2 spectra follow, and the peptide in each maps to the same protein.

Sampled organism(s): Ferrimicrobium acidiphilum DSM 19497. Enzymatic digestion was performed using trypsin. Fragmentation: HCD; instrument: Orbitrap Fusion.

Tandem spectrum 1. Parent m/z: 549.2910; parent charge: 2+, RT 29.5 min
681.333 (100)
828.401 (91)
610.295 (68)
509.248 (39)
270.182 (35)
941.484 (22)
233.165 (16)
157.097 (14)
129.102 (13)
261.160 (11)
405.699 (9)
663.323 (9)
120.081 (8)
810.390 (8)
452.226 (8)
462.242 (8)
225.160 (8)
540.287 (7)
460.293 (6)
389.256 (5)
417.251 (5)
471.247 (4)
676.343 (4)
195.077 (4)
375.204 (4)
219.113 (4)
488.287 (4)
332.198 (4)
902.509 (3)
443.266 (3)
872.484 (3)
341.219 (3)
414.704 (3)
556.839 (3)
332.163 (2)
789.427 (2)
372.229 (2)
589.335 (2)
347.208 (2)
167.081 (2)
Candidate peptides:
#1 GVLFATGGYGR [99%]
Peak assignments:
681.333: y(7)
828.401: y(8)
610.295: y(6)
509.248: y(5)
270.182: b(3)
941.484: y(9)
233.165: int LF-CO
157.097: b(2)
129.102: a(2)
261.160: int LF
405.699: y(8)-H2O++
663.323: y(7)-H2O
120.081: immonium F
810.390: y(8)-H2O
452.226: y(4)
462.242: y(9)-H2O++
540.287: precursor-H2O++
460.293: a(5)
389.256: a(4)
417.251: b(4)
471.247: y(9)++
219.113: int FA
488.287: b(5)
332.198: int LFA
414.704: y(8)++
332.163: y(7)-H2O++
589.335: b(6)

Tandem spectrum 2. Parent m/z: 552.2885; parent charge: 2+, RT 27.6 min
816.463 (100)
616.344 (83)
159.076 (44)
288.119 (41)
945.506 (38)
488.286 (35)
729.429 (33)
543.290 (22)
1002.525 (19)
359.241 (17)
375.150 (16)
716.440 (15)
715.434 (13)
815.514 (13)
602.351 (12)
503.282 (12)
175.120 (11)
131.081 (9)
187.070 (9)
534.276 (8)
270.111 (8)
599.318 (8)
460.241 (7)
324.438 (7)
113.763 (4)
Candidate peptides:
#1 TGESLQEALR [99%]
Peak assignments:
816.463: y(7)
616.344: y(5)
159.076: b(2)
288.119: b(3)
945.506: y(8)
488.286: y(4)
729.429: y(6)
543.290: precursor-H2O++
1002.525: y(9)
359.241: y(3)
375.150: b(4)
175.120: y(1)
131.081: a(2)
187.070: int GE
270.111: b(3)-H2O
599.318: y(5)-NH3

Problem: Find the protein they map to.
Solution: Succinate dehydrogenase flavoprotein subunit (sdhA, A0A0D8FVX5).

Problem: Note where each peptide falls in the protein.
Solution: GVLFATGGYGR (199-209), TGESLQEALR (473-482).

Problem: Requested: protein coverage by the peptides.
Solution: They cover 21 of 583 residues (4%).